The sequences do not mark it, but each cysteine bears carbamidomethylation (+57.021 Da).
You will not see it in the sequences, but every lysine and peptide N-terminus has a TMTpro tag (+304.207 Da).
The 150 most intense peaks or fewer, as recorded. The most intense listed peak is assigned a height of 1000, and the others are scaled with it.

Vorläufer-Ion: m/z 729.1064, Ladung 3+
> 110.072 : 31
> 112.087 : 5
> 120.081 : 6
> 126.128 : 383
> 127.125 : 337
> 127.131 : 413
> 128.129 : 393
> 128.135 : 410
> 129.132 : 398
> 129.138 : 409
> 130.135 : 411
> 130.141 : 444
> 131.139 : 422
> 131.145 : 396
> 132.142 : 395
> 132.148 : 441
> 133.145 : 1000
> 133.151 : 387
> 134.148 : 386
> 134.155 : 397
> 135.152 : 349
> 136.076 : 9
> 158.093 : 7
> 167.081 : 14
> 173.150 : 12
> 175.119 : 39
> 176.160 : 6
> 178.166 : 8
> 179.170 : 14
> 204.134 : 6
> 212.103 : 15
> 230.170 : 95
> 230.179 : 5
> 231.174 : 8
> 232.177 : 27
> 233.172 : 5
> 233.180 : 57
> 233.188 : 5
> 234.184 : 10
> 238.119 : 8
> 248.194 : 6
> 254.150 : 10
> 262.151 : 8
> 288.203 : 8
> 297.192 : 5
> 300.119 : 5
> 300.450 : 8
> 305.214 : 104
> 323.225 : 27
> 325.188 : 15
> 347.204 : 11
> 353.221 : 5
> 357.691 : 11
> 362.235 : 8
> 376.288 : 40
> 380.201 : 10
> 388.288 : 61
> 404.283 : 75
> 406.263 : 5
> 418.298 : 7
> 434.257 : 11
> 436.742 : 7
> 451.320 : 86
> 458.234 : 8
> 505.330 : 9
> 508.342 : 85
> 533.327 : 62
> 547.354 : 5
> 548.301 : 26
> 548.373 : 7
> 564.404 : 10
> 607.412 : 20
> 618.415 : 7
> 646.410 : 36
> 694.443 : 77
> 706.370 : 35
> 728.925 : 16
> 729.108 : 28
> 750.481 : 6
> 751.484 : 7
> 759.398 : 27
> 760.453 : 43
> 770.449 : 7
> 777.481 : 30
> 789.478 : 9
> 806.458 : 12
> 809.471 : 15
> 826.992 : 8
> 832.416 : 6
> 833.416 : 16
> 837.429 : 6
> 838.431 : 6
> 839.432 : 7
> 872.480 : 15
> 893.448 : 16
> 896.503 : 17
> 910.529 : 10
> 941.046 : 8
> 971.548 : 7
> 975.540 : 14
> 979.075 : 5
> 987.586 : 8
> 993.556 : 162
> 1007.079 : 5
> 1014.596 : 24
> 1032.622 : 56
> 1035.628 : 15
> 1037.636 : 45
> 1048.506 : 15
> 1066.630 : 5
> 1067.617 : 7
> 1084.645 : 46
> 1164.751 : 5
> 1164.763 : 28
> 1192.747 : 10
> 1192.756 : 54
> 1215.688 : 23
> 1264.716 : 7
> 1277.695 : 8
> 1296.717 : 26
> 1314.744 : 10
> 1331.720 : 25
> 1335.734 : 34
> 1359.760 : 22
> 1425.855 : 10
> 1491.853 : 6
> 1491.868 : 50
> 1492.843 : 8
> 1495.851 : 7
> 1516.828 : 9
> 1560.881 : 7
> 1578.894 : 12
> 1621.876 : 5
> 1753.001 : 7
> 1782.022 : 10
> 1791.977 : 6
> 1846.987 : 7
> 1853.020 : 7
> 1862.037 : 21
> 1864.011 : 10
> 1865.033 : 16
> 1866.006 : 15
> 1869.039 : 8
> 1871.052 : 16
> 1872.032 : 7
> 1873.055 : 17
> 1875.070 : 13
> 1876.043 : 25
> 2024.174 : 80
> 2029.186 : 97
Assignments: 451.320 is y1, 508.342 is y2, 607.412 is y3, 694.443 is y4, 809.471 is y5, 896.503 is y6, 993.556 is y7, 1425.855 is y8, 770.449 is y9^2, 826.992 is y10^2, 1782.022 is y11, 404.283 is b1, 533.327 is b2, 646.410 is b3, 760.453 is b4, 1192.756 is b5, 1491.868 is b8, 1578.894 is b9, 975.540 is y7-H2O, 1560.881 is b9-H2O, 376.288 is a1, 505.330 is a2, 618.415 is a3, 1164.763 is a5, 729.108 is parent^3, 300.119 is int(PSD), 789.478 is int(ELNK), 305.214 is whole tag, 126.128 is tag reporter, 127.125 is tag reporter, 127.131 is tag reporter, 128.129 is tag reporter, 128.135 is tag reporter, 129.132 is tag reporter, 129.138 is tag reporter, 130.135 is tag reporter, 130.141 is tag reporter, 131.139 is tag reporter, 131.145 is tag reporter, 132.142 is tag reporter, 132.148 is tag reporter, 133.145 is tag reporter, 133.151 is tag reporter, 134.148 is tag reporter, 134.155 is tag reporter, 135.152 is tag reporter
Rank 1: VELNKPSDSVGK - near certain
PTMs: only the fixed ones
Molecular formula: C78[13C]21H168N18[15N]6O29
Explained intensity: 84%
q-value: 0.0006
Neutral mass: 2184.297 Da
Residues the ladder does not order: none

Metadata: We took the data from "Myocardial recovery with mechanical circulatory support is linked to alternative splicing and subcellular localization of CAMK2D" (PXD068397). Sample: Homo sapiens. Proteolysis was carried out with trypsin. The instrument was Q Exactive HF-X. Fragment m/z values are singly charged equivalents where a charge could be assigned, and as recorded otherwise.